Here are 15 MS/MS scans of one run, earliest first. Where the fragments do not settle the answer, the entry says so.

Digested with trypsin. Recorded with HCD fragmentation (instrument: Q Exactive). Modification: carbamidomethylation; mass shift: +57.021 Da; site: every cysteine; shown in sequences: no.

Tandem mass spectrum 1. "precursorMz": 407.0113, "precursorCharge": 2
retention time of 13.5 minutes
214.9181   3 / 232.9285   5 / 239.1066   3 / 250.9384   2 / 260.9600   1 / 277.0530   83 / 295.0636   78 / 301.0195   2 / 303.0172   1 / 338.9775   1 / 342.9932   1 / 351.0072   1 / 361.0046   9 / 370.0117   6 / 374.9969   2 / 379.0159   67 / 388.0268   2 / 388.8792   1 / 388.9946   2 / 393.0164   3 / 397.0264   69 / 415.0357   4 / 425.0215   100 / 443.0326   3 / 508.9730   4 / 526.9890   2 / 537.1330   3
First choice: unidentified

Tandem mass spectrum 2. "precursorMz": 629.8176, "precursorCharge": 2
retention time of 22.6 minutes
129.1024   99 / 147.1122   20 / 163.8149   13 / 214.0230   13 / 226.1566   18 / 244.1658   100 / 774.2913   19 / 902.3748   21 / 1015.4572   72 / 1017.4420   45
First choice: LKGDEDKNDPK (prob. 90%)
Peak assignments:
244.1658 → y2
129.1024 → y1-H2O
1015.4572 → b9
1017.4420 → y9
147.1122 → y1
226.1566 → y2-H2O

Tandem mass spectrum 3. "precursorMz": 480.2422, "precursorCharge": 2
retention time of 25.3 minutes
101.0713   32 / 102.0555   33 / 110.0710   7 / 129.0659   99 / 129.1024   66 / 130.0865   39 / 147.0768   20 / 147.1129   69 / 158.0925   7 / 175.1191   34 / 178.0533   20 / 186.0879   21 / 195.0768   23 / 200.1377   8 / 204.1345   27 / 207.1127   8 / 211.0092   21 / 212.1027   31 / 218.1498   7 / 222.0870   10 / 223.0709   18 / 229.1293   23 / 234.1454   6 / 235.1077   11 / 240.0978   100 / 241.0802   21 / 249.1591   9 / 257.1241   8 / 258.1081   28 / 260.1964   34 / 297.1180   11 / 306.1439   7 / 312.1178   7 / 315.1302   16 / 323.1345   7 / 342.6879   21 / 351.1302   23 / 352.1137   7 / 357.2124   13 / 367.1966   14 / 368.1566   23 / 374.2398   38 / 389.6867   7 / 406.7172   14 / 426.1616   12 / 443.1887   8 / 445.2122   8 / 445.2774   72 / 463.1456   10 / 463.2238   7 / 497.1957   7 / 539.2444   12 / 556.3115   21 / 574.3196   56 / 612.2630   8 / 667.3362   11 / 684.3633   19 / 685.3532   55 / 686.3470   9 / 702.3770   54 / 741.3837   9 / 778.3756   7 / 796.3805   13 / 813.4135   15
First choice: EQQEANIK (prob. 99%)
Peak assignments:
240.0978 → b2-H2O
445.2774 → y4
147.1129 → y1
129.1024 → y1-H2O
574.3196 → y5
685.3532 → y6-NH3
702.3770 → y6
130.0865 → y1-NH3
374.2398 → y3
260.1964 → y2
102.0555 → a1
101.0713 → imm(Q)
258.1081 → b2
229.1293 → internal QQ-CO
368.1566 → b3-H2O
342.6879 → y6-H2O++
556.3115 → y5-H2O
186.0879 → internal AN
241.0802 → b2-NH3
684.3633 → y6-H2O
315.1302 → internal EAN
813.4135 → y7-NH3
406.7172 → y7-H2O++
357.2124 → y3-NH3
297.1180 → internal EAN-H2O
443.1887 → internal QEAN
257.1241 → internal QQ
497.1957 → b4-H2O
158.0925 → internal AN-CO

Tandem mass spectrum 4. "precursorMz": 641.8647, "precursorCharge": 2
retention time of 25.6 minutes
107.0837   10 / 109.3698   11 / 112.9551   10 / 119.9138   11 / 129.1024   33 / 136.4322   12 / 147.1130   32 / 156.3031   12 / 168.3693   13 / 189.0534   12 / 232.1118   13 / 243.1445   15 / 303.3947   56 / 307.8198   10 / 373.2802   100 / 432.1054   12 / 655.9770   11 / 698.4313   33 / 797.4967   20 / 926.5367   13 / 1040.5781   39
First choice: NKNEVAINRPK (prob. 98%)
Peak assignments:
1040.5781 → y9
698.4313 → y6
129.1024 → y1-H2O
147.1130 → y1
797.4967 → y7
243.1445 → b2
926.5367 → y8

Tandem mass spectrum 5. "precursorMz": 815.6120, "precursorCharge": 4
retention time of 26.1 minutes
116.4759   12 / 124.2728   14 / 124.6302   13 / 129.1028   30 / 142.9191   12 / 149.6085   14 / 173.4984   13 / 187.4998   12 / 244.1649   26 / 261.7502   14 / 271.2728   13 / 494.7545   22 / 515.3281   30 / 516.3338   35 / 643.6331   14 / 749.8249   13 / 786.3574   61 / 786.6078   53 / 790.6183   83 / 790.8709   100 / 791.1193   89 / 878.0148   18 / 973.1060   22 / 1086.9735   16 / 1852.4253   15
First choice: no peptide assigned

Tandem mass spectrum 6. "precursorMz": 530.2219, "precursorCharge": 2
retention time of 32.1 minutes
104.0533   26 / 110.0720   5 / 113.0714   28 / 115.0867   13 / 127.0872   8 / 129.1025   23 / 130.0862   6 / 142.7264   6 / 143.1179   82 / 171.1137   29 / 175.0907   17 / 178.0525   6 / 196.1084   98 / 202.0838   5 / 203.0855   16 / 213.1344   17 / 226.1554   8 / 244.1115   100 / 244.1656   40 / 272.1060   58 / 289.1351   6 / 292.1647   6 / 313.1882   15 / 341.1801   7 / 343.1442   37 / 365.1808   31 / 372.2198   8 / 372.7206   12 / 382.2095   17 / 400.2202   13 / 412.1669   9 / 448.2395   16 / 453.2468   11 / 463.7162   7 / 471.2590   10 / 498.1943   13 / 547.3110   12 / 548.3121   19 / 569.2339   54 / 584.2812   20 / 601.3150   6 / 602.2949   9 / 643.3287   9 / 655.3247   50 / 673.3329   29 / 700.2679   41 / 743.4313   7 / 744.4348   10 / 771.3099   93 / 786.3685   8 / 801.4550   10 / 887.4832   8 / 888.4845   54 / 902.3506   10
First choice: unidentified

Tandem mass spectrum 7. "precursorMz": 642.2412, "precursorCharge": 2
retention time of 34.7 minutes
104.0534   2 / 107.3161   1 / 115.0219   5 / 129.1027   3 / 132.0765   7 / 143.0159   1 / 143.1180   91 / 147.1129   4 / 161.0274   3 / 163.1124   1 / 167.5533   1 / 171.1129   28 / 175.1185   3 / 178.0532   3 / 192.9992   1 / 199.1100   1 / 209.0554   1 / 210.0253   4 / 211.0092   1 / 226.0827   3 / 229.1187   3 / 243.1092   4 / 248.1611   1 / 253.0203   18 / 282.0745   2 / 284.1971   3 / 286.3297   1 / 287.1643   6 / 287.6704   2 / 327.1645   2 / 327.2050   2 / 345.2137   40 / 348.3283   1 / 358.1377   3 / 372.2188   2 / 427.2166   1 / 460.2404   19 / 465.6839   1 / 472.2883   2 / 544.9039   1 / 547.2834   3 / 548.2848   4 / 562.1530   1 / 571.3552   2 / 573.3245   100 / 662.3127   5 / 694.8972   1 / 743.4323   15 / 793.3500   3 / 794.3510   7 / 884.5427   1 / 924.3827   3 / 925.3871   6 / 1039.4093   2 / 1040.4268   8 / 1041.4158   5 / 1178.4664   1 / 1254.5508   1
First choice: none found

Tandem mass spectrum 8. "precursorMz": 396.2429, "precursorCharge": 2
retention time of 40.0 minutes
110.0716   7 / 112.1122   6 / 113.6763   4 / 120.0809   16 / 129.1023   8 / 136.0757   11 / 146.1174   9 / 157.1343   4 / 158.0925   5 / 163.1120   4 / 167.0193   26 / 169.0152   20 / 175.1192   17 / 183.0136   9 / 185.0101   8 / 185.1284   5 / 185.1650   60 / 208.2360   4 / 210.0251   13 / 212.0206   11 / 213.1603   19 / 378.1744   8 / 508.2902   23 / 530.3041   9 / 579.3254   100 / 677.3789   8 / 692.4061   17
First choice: VLALGYR (prob. 80%); alternatively another sequence or form (prob. 20%)
Peak assignments:
579.3254 → y5
185.1650 → a2
508.2902 → y4
213.1603 → b2
175.1192 → y1
692.4061 → y6
136.0757 → imm(Y)
378.1744 → y3-NH3
158.0925 → y1-NH3
185.1284 → internal LA
157.1343 → internal LA-CO

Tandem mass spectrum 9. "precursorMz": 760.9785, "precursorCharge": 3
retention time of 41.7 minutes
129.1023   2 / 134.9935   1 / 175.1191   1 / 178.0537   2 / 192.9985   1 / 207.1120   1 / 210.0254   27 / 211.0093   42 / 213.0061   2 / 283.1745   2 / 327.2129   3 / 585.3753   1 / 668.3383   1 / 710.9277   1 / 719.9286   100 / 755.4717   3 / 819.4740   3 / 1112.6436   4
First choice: none found

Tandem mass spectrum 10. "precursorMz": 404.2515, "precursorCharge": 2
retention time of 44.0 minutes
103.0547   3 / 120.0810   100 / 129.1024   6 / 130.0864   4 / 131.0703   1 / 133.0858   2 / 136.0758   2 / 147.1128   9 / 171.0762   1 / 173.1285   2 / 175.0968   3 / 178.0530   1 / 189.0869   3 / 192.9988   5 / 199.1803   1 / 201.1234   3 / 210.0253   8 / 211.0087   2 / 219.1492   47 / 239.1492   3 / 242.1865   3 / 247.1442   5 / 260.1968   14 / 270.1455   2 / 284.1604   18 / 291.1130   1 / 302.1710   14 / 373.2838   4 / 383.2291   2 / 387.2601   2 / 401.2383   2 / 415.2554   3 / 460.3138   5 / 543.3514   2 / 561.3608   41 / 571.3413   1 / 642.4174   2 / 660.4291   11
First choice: FVTSLLK (prob. 99%)
Peak assignments:
120.0810 → imm(F)
219.1492 → a2
561.3608 → y5
284.1604 → internal TSL-H2O
260.1968 → y2
302.1710 → internal TSL
660.4291 → y6
147.1128 → y1
129.1024 → y1-H2O
247.1442 → b2
460.3138 → y4
130.0864 → y1-NH3
373.2838 → y3
189.0869 → internal TS
415.2554 → internal TSLL
201.1234 → internal VT
242.1865 → y2-H2O
642.4174 → y6-H2O
173.1285 → internal VT-CO
543.3514 → y5-H2O
401.2383 → internal VTSL
171.0762 → internal TS-H2O

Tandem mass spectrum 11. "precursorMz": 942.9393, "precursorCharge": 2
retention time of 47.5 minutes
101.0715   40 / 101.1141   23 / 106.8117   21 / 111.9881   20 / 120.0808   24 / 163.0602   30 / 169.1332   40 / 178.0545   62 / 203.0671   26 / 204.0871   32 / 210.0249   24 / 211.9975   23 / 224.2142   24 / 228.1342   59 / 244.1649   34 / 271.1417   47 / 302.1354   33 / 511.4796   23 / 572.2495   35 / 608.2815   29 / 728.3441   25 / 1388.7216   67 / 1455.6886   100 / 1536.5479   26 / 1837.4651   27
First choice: SDVQPVEEAEEAVEEPK (prob. 70%); alternatively another sequence or form (prob. 30%)
Peak assignments:
1455.6886 → y13
101.0715 → imm(Q)
244.1649 → y2
302.1354 → b3
203.0671 → b2
728.3441 → y13++

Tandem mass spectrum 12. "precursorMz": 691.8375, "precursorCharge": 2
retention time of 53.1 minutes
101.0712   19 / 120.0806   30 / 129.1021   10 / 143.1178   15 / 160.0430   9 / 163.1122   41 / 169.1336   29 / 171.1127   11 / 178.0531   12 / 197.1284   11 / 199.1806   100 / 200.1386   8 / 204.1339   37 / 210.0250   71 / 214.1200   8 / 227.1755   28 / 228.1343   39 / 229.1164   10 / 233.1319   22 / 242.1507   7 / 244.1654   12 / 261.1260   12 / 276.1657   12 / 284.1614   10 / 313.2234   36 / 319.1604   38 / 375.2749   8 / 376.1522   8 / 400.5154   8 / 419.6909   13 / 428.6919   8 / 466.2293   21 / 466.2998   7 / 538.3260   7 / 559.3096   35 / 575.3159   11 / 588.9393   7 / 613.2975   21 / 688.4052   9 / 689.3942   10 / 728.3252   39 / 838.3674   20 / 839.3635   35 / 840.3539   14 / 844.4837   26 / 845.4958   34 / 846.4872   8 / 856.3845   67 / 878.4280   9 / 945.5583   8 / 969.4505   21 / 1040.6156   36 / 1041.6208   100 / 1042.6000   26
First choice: no confident match

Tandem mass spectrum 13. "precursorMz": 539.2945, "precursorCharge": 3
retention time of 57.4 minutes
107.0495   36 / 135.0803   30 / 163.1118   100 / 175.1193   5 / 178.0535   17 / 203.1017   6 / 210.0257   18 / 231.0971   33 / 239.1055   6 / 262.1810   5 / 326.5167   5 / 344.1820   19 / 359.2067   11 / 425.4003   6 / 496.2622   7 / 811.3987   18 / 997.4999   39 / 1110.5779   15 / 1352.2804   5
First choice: unknown

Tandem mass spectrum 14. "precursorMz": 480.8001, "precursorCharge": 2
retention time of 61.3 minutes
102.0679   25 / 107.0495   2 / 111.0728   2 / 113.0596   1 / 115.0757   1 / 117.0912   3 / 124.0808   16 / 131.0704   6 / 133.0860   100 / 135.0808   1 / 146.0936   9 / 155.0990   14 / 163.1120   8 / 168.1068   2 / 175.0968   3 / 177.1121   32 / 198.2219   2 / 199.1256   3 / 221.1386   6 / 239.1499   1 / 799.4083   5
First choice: no peptide assigned

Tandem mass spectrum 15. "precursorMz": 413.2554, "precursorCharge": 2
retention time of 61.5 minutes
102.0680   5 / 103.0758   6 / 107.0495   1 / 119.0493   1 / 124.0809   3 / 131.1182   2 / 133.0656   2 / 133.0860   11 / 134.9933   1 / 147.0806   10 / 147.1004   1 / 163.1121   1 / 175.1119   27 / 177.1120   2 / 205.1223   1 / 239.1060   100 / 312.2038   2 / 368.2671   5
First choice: no confident match